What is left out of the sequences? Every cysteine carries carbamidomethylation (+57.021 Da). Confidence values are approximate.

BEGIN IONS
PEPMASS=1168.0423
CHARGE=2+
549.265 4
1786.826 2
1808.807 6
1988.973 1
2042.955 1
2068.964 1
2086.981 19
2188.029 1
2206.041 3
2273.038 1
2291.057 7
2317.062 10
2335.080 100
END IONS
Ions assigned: 1808.81 (y16) | 2086.98 (b19) | 2188.03 (b20) | 2068.96 (b19-H2O) | 2335.08 (precursor)
Peptide matches:
  IIANDQGNRTTPSYVAFTDTE, carrying a sodium ion in place of a proton (+21.982 Da) at an undetermined site | 20%
  ILANDQGNRTTPSYVAFTDTE with a sodium ion in place of a proton (+21.982 Da); the site is not settled | 20%
Neutral mass: 2334.070 Da

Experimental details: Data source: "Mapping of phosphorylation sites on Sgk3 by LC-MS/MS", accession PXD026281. Biological source: Homo sapiens. Sample details: strain: HEK 293T cells (expression host); material: purified recombinant Sgk3 protein; extract: GluC digest. Digestion protease: Glu-C. Analysis was carried out on Q Exactive. The peak lists were processed by MaxQuant, which moves fragments of known charge to their 1+ m/z.